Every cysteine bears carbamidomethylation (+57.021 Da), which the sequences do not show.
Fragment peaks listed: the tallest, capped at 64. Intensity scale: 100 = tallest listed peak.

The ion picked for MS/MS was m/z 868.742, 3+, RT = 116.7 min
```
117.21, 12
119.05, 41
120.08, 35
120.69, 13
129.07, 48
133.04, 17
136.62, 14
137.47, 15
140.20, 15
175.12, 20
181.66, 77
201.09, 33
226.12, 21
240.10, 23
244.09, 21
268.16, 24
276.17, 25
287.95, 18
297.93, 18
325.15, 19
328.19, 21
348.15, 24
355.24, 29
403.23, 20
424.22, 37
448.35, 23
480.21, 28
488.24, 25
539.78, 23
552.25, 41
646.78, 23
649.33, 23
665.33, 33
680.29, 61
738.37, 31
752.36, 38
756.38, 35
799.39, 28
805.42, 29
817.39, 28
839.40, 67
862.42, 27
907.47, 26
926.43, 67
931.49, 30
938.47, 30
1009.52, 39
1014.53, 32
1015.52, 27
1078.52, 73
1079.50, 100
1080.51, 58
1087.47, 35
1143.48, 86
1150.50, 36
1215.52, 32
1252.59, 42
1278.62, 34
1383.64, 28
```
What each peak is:
m/z 120.08: immonium F
m/z 133.04: immonium C(cam)
m/z 175.12: y1
m/z 276.17: y2
m/z 348.15: internal FAE
m/z 552.25: y4
m/z 665.33: y5
m/z 752.36: y6
m/z 799.39: b8-H2O
m/z 817.39: b8
m/z 839.40: y7
m/z 862.42: y8-CH4SO
m/z 926.43: y8
m/z 1143.48: y10
Matches:
* LSTDVATELFAELAGCSSSIEM[Oxidation]TR, probability 0.90
Modifications: oxidation on M22
Molecular formula: C108H178N28O42S2
Cleavages seen: 9 of 23
Observed mass: 2603.204 Da
Order not shown by the fragments: L1-E8, L9-A14, G15-C16, E21-M22
Another precursor seems to contribute: LLQMGDAAVSLMDAFR (2+), giving b3 355.24, y8 938.47, y12 1252.59, y13 1383.64

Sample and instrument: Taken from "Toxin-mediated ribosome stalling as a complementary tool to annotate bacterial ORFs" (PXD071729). Species of origin: Mycobacterium tuberculosis H37Rv. Enzymatic digestion was performed using trypsin. Acquired on Orbitrap Eclipse.